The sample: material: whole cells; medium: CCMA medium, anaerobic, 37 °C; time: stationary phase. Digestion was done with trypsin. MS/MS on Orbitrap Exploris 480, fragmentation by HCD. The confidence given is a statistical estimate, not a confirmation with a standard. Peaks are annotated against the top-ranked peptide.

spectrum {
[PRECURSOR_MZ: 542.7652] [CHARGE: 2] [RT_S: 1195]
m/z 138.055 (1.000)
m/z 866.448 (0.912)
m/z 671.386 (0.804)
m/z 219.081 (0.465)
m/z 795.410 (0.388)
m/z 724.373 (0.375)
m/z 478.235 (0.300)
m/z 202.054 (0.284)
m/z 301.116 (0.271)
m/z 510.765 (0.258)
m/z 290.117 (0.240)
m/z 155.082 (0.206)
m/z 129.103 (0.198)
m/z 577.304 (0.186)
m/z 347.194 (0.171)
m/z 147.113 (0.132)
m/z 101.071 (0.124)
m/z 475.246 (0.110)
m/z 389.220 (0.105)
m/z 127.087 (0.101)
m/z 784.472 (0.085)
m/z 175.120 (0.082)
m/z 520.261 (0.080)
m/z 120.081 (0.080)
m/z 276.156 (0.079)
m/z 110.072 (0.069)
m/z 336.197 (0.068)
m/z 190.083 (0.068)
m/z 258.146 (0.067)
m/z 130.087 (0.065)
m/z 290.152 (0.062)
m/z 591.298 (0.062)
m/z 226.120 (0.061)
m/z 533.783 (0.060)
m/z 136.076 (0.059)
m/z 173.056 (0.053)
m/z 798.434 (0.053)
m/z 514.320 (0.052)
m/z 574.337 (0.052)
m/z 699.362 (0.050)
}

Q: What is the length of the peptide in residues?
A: It contains 10 residues.

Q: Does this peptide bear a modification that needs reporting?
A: Yes. Modification(s): oxidation on M2.

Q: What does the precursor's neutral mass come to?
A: 1083.516 Da [(m/z − 1.00728) × 2].

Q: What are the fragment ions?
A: y1 +K 147.113, y2 +E 276.156, y3 +A 347.194, y4 +M 478.235, y5 +V 577.304, y6 +F 724.373, y7 +A 795.410, y8 +A 866.448, b2 +AM(ox) 219.081, b3 +A 290.117, y1-H2O 129.103, y1-NH3 130.087, y2-H2O 258.146, b2-CH4SO 155.082, b3-CH4SO 226.120, precursor-CH4SO++ 510.765, int(AAF) 290.152, int(AAFV) 389.220, immonium F 120.081

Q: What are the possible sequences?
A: AM(ox)AAFVMAEK - 0.99
Likely interfering peptide: DGQLPGALASR, charge 2, m/z 542.79; its peaks: b2 173.056, y1 175.120, b3 301.116, y6 574.337, y7 671.386, y8 784.472